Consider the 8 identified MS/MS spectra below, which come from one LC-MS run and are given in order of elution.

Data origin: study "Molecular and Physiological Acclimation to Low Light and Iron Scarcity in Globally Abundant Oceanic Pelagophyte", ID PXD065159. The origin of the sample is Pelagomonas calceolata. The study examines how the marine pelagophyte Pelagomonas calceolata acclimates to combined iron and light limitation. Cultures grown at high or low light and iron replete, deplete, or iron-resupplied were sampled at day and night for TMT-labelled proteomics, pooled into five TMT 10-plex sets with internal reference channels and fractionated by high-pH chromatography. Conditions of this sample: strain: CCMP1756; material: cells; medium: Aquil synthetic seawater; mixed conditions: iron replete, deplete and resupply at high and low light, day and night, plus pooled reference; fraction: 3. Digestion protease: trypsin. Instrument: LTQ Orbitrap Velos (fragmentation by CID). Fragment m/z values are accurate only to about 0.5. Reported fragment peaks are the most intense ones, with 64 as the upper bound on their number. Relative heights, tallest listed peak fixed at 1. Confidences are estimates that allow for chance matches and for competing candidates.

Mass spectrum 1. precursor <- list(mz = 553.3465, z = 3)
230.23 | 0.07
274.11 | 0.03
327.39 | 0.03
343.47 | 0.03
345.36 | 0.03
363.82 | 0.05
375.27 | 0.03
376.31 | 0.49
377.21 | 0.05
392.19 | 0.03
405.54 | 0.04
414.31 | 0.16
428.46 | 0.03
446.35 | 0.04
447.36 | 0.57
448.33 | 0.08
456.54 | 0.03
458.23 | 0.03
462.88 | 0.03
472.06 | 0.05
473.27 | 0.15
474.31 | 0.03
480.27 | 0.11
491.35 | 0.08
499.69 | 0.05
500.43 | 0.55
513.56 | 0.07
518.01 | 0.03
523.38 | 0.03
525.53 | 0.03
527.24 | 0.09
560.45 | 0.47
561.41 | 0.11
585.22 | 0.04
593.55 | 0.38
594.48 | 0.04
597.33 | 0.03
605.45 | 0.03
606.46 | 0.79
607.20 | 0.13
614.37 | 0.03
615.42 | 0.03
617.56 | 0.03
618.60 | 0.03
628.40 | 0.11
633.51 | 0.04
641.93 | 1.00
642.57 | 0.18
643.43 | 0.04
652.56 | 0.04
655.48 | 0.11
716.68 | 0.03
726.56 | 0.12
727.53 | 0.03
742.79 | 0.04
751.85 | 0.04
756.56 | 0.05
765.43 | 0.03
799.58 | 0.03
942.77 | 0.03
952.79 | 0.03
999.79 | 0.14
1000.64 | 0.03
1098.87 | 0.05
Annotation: [(376.31, "y1"), (377.21, "y1 13C"), (414.31, "b6^2"), (428.46, "b2"), (447.36, "y2"), (448.33, "y2 13C"), (491.35, "b8-H2O^2"), (500.43, "b8^2"), (560.45, "y3"), (561.41, "y3 13C"), (606.46, "b10^2"), (641.93, "b11^2"), (655.48, "b4"), (716.68, "y5"), (726.56, "b5"), (727.53, "b5 13C"), (999.79, "b8"), (1000.64, "b8 13C")]
Rank 1: [TMT6plex]-VVVQATDGVIAK[TMT6plex], firm, 99%
Bond coverage: 9 of 11
Neutral mass: 1657.018 Da

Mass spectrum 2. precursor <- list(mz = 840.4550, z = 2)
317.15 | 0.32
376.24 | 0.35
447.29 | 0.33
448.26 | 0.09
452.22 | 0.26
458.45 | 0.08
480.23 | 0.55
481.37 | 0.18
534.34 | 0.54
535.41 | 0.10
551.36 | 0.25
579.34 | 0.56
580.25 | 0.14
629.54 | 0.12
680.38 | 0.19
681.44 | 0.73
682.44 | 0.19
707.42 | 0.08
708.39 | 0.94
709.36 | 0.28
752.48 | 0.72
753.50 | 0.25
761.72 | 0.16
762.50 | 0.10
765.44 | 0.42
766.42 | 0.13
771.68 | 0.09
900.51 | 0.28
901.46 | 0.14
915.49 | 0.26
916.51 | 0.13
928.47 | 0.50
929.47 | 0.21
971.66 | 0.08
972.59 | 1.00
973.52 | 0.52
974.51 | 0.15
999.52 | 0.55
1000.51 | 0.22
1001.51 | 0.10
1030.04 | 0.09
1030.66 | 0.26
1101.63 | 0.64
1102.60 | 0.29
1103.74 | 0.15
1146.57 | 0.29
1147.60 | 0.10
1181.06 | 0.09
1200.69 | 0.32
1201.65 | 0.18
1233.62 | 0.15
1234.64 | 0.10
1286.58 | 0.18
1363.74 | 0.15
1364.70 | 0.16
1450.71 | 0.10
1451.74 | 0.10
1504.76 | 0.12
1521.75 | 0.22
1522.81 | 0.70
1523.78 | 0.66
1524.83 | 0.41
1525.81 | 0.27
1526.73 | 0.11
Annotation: [(317.15, "b1"), (376.24, "y1"), (447.29, "y2"), (448.26, "y2 13C"), (452.22, "a2"), (458.45, "y6^2"), (480.23, "b2"), (481.37, "b2 13C"), (534.34, "y3"), (535.41, "y3 13C"), (551.36, "a3"), (579.34, "b3"), (580.25, "b3 13C"), (680.38, "a4"), (681.44, "y4"), (682.44, "y4 13C"), (708.39, "b4"), (709.36, "b4 13C"), (752.48, "y5"), (753.50, "y5 13C"), (765.44, "b5"), (766.42, "b5 13C"), (900.51, "a6"), (915.49, "y6"), (916.51, "y6 13C"), (928.47, "b6"), (929.47, "b6 13C"), (972.59, "y7"), (973.52, "y7 13C"), (999.52, "b7"), (1000.51, "b7 13C"), (1101.63, "y8"), (1102.60, "y8 13C"), (1146.57, "b8"), (1147.60, "b8 13C"), (1200.69, "y9"), (1201.65, "y9 13C"), (1233.62, "b9"), (1234.64, "b9 13C"), (1286.58, "b10-H2O"), (1363.74, "y10"), (1364.70, "y10 13C")]
Rank 1: [TMT6plex]-SYVEGYAFSAK[TMT6plex], firm, 99%
Bond coverage: 10 of 10
Neutral mass: 1678.895 Da

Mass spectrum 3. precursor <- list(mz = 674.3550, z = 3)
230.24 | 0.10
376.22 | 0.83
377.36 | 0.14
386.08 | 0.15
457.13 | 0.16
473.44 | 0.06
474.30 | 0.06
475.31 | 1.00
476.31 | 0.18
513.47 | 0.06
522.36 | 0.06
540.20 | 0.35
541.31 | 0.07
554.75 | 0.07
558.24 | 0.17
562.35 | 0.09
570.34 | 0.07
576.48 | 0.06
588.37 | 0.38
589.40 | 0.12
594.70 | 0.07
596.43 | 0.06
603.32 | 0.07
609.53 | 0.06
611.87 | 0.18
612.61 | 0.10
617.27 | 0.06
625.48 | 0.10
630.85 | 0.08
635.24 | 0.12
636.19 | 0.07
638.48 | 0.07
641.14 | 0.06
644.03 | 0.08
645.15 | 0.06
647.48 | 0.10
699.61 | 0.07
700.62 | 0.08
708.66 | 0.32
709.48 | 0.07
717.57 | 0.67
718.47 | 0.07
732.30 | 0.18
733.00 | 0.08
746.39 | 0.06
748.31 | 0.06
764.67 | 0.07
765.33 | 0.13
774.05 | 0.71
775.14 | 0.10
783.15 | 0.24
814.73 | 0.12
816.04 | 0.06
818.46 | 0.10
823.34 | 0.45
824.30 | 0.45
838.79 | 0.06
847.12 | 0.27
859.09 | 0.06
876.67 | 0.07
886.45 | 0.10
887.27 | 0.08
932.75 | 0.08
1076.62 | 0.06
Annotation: [(376.22, "y1"), (377.36, "y1 13C"), (386.08, "b4"), (457.13, "b5"), (475.31, "y2"), (476.31, "y2 13C"), (540.20, "b6-H2O"), (541.31, "b6-H2O 13C"), (554.75, "y7^2"), (558.24, "b6"), (570.34, "y3-H2O"), (588.37, "y3"), (589.40, "y3 13C"), (611.87, "y8^2"), (717.57, "y4 or b13^2"), (732.30, "y10^2"), (765.33, "b14-H2O^2 or b14-NH3^2"), (774.05, "b14^2"), (783.15, "y11^2"), (818.46, "y12^2"), (823.34, "b15^2"), (847.12, "y13^2")]
Rank 1: [Acetyl]-ASQGATLQNYNNELVK[TMT6plex], firm, 99%
Bond coverage: 9 of 15
Protein's organism: Pelagomonas calceolata
Neutral mass: 2020.043 Da

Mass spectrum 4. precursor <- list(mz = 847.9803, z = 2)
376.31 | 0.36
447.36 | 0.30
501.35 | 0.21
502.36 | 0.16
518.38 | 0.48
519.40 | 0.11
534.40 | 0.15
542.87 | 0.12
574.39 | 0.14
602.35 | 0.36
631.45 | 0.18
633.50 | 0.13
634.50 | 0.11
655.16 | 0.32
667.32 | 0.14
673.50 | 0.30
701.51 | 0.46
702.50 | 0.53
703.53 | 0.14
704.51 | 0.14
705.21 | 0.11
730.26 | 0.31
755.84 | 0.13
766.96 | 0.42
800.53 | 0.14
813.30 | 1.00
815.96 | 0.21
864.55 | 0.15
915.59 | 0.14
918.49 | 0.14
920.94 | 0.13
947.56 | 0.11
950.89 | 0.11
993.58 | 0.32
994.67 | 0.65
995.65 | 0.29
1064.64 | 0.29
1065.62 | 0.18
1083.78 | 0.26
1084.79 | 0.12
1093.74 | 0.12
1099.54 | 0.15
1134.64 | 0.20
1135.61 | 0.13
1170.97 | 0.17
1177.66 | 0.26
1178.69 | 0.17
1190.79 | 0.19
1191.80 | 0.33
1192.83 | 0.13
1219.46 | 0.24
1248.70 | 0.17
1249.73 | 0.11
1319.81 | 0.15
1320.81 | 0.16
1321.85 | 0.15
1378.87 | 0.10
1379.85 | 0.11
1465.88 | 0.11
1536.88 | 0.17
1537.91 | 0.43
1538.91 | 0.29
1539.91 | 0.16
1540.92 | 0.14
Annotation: [(376.31, "y1"), (447.36, "y2"), (501.35, "y3-NH3"), (518.38, "y3"), (519.40, "y3 13C"), (574.39, "a4"), (602.35, "b4"), (631.45, "y4"), (673.50, "a5"), (701.51, "b5"), (702.50, "y5"), (703.53, "y5 13C"), (864.55, "b6"), (993.58, "b7"), (994.67, "y7"), (995.65, "y7 13C"), (1064.64, "b8"), (1065.62, "b8 13C"), (1093.74, "y8"), (1177.66, "b9"), (1178.69, "b9 13C"), (1248.70, "b10"), (1249.73, "b10 13C"), (1319.81, "b11"), (1378.87, "y11"), (1379.85, "y11 13C")]
Rank 1: [TMT6plex]-SGPMVYEAIAAK[TMT6plex], firm, 99%
Bond coverage: 9 of 11
Protein's organism: Pelagomonas calceolata
Neutral mass: 1693.946 Da

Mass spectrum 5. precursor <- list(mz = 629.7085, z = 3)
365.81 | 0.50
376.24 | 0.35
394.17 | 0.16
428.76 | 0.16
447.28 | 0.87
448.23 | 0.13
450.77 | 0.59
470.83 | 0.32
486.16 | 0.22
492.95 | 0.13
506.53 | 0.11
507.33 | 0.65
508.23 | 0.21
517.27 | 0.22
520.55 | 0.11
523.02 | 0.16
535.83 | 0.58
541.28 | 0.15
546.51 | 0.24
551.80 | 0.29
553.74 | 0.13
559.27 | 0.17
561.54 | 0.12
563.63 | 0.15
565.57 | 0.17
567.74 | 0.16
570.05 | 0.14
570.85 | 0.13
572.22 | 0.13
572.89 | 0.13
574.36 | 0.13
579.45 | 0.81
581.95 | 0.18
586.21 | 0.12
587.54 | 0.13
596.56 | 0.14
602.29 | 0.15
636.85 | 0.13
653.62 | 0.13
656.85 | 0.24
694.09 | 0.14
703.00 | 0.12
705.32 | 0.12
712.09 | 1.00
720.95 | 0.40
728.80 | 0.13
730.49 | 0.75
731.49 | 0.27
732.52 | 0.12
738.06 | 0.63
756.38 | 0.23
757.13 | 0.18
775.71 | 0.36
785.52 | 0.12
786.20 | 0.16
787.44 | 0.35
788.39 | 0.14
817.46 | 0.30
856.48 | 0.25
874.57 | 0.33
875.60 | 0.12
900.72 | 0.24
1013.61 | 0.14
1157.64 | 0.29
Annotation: [(365.81, "y5^2"), (376.24, "y1"), (447.28, "y2"), (448.23, "y2 13C"), (450.77, "b7^2"), (507.33, "b8^2"), (535.83, "b9^2"), (546.51, "y3"), (574.36, "b4"), (579.45, "b10^2"), (712.09, "b13-H2O^2"), (720.95, "b13^2"), (730.49, "y5"), (731.49, "y5 13C"), (756.38, "b14^2"), (787.44, "b6"), (788.39, "b6 13C"), (817.46, "y6"), (874.57, "y7"), (875.60, "y7 13C"), (1013.61, "b8"), (1157.64, "b10")]
Rank 1: [TMT6plex]-AAAMVNILGSPSVAK[TMT6plex], firm, 99%
Bond coverage: 9 of 14
Protein's organism: Pelagomonas calceolata
Neutral mass: 1886.104 Da

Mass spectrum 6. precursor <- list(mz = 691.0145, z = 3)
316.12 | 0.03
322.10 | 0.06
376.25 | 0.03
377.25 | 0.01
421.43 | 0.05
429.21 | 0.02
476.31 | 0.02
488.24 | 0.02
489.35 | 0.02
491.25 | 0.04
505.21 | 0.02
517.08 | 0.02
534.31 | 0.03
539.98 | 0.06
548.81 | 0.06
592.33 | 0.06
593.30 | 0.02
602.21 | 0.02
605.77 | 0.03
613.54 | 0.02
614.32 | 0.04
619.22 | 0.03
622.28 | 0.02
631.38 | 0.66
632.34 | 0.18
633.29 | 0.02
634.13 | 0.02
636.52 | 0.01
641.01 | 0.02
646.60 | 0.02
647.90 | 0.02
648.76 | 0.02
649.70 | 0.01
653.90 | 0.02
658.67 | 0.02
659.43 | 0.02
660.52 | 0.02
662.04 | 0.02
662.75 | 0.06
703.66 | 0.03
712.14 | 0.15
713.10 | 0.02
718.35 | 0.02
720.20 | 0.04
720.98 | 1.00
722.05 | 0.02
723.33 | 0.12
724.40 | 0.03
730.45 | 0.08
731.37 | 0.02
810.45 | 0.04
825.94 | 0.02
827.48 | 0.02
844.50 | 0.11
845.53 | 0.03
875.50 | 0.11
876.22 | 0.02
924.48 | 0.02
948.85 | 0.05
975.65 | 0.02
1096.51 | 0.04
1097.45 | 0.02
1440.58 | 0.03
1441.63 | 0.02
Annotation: [(316.12, "y5^2"), (322.10, "y2"), (429.21, "b2"), (534.31, "y4"), (548.81, "b8^2"), (592.33, "b3"), (593.30, "b3 13C"), (631.38, "y5"), (632.34, "y5 13C"), (712.14, "b11-H2O^2"), (720.98, "b11^2"), (723.33, "b4"), (724.40, "b4 13C"), (730.45, "y6"), (731.37, "y6 13C"), (810.45, "b5"), (825.94, "b13^2"), (844.50, "y7"), (845.53, "y7 13C"), (875.50, "b14^2"), (924.48, "b6"), (1096.51, "b8"), (1097.45, "b8 13C"), (1440.58, "b11"), (1441.63, "b11 13C")]
Rank 1: [TMT6plex]-QAYMSNGDMNVPIVFR, firm, 99%
Bond coverage: 12 of 15
Protein's organism: Pelagomonas calceolata
Neutral mass: 2070.022 Da

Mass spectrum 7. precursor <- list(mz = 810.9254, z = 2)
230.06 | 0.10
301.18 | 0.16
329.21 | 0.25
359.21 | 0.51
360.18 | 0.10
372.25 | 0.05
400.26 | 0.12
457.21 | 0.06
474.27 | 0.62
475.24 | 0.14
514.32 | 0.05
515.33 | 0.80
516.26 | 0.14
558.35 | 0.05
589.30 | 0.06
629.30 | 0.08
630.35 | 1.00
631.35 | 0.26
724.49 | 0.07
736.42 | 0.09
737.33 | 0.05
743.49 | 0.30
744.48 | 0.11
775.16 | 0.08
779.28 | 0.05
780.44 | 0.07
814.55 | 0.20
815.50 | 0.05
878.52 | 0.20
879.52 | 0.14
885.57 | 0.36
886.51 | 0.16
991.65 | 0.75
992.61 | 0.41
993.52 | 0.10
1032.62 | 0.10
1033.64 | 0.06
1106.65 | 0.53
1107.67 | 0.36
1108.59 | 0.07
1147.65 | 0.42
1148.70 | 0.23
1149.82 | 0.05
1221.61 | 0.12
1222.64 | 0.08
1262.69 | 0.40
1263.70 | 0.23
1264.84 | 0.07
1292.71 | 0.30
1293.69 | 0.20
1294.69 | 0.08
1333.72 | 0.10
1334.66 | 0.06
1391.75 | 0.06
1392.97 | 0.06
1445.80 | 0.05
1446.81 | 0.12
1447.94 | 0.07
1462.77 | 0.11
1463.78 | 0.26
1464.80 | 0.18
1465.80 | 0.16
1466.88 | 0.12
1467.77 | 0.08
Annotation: [(301.18, "a1"), (329.21, "b1"), (359.21, "y3"), (360.18, "y3 13C"), (372.25, "a2"), (400.26, "b2"), (474.27, "y4"), (475.24, "y4 13C"), (515.33, "b3"), (516.26, "b3 13C"), (589.30, "y5"), (630.35, "b4"), (631.35, "b4 13C"), (736.42, "y6"), (737.33, "y6 13C"), (743.49, "b5"), (744.48, "b5 13C"), (814.55, "b6"), (815.50, "b6 13C"), (878.52, "y8"), (885.57, "b7"), (886.51, "b7 13C"), (991.65, "y9"), (992.61, "y9 13C"), (1032.62, "b8"), (1033.64, "b8 13C"), (1106.65, "y10"), (1107.67, "y10 13C"), (1147.65, "b9"), (1148.70, "b9 13C"), (1221.61, "y11"), (1222.64, "y11 13C"), (1262.69, "b10"), (1263.70, "b10 13C"), (1292.71, "y12"), (1293.69, "y12 13C"), (1333.72, "b11"), (1334.66, "b11 13C"), (1446.81, "b12"), (1447.94, "b12 13C")]
Rank 1: [TMT6plex]-VADDLAAFDDALR, firm, 99%
Bond coverage: 12 of 12
Protein's organism: Pelagomonas calceolata
Neutral mass: 1619.836 Da

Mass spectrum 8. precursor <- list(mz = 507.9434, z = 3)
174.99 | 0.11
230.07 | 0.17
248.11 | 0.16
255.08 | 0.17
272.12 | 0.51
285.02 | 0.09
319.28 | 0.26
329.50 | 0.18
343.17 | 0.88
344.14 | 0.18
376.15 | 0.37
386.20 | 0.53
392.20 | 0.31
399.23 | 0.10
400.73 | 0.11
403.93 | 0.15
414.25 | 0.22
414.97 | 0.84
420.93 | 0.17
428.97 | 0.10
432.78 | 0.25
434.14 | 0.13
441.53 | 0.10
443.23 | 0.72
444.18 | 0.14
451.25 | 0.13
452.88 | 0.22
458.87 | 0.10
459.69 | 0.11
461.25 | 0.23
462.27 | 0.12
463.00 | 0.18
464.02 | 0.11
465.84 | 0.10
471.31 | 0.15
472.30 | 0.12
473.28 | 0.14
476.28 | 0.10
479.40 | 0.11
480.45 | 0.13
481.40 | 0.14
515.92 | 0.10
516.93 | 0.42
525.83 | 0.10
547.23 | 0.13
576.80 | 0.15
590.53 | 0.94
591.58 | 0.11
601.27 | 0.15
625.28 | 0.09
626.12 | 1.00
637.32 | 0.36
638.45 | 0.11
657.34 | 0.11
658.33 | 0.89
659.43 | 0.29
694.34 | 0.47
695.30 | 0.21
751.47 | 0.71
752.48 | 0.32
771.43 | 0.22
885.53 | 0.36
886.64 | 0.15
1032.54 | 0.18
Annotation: [(174.99, "y1"), (255.08, "y2-NH3"), (272.12, "y2"), (319.28, "y5^2"), (343.17, "y3"), (376.15, "y7^2"), (386.20, "b6^2"), (414.97, "b7^2"), (432.78, "y8^2"), (443.23, "b8^2"), (461.25, "y9^2"), (516.93, "b9^2"), (590.53, "b10^2"), (601.27, "b4"), (626.12, "b11^2"), (637.32, "y5"), (638.45, "y5 13C"), (658.33, "b5"), (659.43, "b5 13C"), (694.34, "y6"), (695.30, "y6 13C"), (751.47, "y7"), (752.48, "y7 13C"), (771.43, "b6"), (885.53, "b8"), (886.64, "b8 13C"), (1032.54, "b9")]
Rank 1: [TMT6plex]-GAGWGLGGFFAPR, firm, 99%
Bond coverage: 9 of 12
Neutral mass: 1520.808 Da